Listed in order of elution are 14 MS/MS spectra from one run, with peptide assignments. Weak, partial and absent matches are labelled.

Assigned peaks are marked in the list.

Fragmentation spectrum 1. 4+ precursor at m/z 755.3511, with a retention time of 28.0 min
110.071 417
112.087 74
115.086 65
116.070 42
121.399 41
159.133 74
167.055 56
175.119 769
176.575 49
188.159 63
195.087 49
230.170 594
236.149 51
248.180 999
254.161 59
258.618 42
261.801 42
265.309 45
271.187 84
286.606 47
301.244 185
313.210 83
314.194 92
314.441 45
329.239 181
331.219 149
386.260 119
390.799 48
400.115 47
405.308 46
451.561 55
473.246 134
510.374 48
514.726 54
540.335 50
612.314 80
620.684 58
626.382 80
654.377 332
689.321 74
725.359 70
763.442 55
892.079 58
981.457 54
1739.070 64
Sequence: not identified

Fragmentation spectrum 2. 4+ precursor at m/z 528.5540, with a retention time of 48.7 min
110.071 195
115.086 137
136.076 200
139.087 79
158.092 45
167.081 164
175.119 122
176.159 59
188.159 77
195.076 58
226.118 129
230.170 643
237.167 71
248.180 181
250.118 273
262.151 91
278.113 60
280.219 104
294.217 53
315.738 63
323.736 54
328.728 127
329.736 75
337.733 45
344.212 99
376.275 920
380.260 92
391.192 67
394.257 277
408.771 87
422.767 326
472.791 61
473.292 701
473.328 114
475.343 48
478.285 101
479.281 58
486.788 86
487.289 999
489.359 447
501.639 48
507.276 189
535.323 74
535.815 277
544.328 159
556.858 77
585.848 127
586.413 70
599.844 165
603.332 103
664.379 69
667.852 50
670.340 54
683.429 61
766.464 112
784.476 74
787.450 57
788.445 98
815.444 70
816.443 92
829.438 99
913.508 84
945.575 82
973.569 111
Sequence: unassigned

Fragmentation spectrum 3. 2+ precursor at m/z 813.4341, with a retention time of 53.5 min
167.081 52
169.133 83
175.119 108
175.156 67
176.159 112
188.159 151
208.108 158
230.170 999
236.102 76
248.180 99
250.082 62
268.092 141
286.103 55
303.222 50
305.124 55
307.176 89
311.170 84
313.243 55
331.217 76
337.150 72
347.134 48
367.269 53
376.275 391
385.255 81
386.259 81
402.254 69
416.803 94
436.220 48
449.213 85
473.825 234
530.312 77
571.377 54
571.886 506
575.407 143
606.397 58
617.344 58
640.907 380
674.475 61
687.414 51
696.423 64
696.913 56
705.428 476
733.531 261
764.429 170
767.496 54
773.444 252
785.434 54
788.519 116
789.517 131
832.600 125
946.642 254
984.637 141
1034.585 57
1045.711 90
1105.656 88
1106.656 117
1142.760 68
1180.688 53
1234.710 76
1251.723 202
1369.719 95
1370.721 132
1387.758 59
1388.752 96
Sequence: unidentified

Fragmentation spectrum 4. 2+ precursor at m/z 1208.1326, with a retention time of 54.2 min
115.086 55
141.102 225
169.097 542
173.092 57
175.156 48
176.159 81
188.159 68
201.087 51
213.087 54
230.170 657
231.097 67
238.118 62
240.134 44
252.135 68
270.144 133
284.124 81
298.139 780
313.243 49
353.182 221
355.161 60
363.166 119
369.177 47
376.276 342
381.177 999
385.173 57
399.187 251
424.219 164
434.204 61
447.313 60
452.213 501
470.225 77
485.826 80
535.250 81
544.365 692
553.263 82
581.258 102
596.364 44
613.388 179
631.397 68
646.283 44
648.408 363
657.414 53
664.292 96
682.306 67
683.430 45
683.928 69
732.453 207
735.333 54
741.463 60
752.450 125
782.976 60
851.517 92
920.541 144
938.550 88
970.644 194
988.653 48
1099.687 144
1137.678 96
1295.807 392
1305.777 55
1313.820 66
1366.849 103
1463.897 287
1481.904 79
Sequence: unknown

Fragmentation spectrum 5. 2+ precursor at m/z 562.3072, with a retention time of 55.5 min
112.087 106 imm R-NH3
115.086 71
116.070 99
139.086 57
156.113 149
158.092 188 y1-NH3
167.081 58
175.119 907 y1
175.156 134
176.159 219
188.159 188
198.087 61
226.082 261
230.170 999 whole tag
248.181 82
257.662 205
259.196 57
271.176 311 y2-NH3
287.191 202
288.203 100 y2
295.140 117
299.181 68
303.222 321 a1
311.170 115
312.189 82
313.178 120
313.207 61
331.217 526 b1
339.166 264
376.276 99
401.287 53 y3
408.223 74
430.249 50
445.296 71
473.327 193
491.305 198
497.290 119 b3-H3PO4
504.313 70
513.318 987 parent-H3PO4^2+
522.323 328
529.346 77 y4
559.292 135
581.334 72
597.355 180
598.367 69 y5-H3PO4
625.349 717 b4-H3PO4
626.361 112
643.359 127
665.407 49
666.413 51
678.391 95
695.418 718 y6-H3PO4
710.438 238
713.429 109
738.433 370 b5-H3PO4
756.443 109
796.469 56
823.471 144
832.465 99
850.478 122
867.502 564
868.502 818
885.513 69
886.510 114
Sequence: [TMT6plex]-TPS[Phospho]QIIR
How sure: 95%
Modifications: a TMT 6/10/11-plex tag on the N-terminus and phosphorylation on S3
Explained intensity: 48%
Source protein: OTU domain-containing protein 4 (OTUD4, Q01804)
Residues the ladder does not order: P2-S3

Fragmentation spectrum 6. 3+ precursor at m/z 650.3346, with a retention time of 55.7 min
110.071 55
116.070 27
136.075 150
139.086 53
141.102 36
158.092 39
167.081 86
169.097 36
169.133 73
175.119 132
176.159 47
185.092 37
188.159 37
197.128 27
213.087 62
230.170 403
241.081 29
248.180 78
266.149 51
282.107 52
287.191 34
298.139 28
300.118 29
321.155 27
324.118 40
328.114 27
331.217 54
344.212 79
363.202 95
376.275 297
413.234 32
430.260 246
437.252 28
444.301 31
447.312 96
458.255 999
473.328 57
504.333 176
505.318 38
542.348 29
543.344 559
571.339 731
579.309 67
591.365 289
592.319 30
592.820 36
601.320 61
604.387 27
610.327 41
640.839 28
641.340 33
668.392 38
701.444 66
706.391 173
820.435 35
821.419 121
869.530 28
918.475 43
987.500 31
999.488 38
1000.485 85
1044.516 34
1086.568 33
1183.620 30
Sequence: no reliable match

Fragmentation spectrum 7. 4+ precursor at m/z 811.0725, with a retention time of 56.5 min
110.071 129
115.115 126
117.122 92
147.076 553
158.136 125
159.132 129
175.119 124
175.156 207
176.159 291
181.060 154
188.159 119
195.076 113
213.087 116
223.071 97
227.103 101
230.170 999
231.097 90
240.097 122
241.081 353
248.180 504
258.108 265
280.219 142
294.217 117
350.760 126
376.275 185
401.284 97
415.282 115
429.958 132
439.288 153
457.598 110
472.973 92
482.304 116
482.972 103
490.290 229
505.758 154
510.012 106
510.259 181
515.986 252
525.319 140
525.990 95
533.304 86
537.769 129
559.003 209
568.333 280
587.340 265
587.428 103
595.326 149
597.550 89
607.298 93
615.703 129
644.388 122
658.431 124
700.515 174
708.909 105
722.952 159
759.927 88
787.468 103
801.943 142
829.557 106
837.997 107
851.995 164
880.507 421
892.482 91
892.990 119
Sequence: not identified

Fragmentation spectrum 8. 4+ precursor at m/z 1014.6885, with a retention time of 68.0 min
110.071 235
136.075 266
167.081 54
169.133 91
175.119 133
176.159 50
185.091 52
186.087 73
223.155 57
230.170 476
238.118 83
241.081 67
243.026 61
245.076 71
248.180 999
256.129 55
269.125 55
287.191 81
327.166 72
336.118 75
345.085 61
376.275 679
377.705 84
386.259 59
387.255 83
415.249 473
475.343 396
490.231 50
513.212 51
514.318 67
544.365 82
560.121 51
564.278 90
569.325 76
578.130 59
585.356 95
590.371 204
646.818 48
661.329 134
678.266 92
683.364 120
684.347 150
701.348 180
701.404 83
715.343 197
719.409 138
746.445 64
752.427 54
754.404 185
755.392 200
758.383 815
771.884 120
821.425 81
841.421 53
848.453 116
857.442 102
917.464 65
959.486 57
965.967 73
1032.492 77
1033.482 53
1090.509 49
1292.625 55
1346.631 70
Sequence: no peptide assigned

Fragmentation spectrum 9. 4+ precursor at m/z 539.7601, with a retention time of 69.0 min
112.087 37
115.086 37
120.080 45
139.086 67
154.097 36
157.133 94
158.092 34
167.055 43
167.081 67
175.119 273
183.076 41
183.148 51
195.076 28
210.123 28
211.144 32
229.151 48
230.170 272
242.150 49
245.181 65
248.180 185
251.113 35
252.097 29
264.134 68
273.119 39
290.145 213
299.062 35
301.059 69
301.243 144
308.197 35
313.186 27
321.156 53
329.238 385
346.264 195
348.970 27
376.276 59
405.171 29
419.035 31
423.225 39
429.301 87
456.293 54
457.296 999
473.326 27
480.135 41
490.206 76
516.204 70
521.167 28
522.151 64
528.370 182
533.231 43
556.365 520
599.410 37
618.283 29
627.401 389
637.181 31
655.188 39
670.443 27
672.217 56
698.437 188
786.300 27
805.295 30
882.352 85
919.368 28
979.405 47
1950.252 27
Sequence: unidentified

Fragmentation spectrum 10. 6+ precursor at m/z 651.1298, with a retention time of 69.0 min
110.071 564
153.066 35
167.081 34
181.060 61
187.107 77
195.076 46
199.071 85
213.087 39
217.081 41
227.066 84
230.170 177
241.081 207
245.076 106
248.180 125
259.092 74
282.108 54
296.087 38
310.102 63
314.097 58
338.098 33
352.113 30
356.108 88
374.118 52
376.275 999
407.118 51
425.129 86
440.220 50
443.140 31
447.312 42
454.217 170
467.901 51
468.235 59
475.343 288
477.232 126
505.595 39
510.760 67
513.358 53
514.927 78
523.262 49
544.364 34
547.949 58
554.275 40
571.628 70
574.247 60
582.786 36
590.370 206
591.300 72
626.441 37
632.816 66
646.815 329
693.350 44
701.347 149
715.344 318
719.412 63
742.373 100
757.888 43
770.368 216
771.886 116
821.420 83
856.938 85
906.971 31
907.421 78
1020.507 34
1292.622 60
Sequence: no confident match

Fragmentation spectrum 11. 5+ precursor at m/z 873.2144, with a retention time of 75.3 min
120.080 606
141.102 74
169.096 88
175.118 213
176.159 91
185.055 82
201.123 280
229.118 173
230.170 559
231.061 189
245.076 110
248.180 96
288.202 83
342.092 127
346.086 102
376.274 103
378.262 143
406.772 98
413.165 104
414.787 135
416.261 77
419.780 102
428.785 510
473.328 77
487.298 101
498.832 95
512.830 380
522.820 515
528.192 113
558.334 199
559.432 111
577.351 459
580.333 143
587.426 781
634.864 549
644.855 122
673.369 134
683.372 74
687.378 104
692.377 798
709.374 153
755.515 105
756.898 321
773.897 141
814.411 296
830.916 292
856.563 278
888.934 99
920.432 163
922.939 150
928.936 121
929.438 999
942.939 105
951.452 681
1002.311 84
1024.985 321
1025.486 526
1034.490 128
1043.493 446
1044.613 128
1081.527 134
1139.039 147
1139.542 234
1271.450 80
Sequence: no reliable match

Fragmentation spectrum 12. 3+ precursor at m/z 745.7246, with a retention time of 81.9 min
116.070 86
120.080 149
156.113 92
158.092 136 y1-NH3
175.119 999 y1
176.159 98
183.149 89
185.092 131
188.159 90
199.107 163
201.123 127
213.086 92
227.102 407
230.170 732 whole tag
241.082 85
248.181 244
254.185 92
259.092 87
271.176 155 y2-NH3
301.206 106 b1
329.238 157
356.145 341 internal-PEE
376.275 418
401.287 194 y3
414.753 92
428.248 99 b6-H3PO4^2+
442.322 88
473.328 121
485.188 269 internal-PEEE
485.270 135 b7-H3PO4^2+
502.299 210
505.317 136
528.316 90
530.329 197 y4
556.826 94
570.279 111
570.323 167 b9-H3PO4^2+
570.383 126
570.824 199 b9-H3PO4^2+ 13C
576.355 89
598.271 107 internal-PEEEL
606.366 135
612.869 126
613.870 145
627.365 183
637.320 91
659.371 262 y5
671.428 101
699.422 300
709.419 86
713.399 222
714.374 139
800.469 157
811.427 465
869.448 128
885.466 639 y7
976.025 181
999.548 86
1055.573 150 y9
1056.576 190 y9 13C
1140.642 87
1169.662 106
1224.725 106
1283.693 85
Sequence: [TMT6plex]-AS[Phospho]SRLENLGIPEEELLR
How sure: 50%
Other possibilities: [TMT6plex]-ASS[Phospho]RLENLGIPEEELLR 45%
The fragments leave the site open.
Source protein: Protein Dr1 (DR1, Q01658)

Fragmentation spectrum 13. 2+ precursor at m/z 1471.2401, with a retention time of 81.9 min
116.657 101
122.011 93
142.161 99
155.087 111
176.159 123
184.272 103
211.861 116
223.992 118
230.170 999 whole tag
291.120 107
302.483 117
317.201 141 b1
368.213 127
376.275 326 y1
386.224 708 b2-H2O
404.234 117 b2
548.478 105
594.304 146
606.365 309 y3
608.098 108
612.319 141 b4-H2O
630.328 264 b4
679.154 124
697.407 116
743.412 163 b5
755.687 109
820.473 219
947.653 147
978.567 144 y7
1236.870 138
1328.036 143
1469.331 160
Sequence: [TMT6plex]-SSPELLPS[Phospho]GVTDENEVTTAVTEK[TMT6plex]
How sure: 50%
Other possibilities: [TMT6plex]-SSPELLPSGVT[Phospho]DENEVTTAVTEK[TMT6plex] 35%
The fragments leave the site open.
Source protein: Epidermal growth factor receptor substrate 15 (EPS15, P42566)

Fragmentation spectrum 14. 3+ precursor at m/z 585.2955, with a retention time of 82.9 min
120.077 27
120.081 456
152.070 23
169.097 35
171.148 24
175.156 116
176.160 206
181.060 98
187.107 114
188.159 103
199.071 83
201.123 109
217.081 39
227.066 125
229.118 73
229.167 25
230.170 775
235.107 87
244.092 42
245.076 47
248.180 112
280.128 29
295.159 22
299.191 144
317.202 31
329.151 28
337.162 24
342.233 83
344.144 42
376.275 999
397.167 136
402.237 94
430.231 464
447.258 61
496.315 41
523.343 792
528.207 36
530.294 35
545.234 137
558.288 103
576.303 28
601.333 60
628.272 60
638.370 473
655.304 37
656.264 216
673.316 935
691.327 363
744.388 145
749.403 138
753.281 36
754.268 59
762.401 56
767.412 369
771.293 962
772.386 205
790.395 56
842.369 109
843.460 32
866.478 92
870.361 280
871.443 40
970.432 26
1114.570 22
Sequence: none found

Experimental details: The origin of the sample is Homo sapiens. Cells treated with JPH203 for 1 day; proteins digested, TMT-labelled, phosphopeptides enriched by immobilized metal affinity chromatography (IMAC) or whole proteome analysed; fractionated; LC-MS/MS on Q Exactive with MS2-based TMT quantitation. Experimental condition: strain: KKU-213; material: biliary tract cancer cells; extract: IMAC phosphopeptide enrichment. The digesting enzyme was trypsin. MS/MS acquired on Q Exactive.